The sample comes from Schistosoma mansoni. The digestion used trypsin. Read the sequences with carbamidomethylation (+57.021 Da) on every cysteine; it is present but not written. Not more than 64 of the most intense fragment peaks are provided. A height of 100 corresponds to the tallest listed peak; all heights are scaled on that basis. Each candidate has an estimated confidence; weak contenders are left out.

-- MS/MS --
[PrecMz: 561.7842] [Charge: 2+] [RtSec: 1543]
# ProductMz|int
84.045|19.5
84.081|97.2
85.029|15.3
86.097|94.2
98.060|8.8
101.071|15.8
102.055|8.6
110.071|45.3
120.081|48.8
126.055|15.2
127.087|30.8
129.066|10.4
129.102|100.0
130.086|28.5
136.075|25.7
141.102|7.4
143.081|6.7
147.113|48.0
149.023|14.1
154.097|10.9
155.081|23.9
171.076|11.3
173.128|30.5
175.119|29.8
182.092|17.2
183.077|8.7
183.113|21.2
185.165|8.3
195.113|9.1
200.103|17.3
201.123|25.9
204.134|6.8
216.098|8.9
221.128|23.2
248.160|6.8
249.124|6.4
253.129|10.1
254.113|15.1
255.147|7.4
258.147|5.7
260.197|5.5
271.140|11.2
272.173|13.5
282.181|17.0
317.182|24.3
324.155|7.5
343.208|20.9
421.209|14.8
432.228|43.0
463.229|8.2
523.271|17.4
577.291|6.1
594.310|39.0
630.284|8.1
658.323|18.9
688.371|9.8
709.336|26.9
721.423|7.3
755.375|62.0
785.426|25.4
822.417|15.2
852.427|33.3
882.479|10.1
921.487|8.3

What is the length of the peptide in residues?
Residue count: 11.

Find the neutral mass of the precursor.
The neutral mass is 1121.554 Da, from (m/z − 1.00728) × 2.

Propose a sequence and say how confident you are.
QAAPPPEPGMK
Reliability: high, 99%

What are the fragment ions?
y1-H2O (129.102); Imm-K-NH3 (84.081); y7 (755.375); y1 (147.113); y4 (432.228); y8 (852.427); y1-NH3 (130.086); Imm-E-H2O (84.045); y6 (658.323); b2 (200.103); b2-H2O (182.092); a1 (101.071); b3-NH3 (254.113); internal-PPPE (421.209); b3 (271.140); b3-H2O (253.129); b2-NH3 (183.077); Imm-E (102.055); internal-PPE (324.155)

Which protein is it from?
Putative pdz and lim domain protein (G4VPH8), residues 305 to 315.

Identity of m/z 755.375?
Ion y7 is the peak at m/z 755.375: the last 7 residues (PPEPGMK), charge 1+.

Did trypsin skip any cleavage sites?
No missed sites.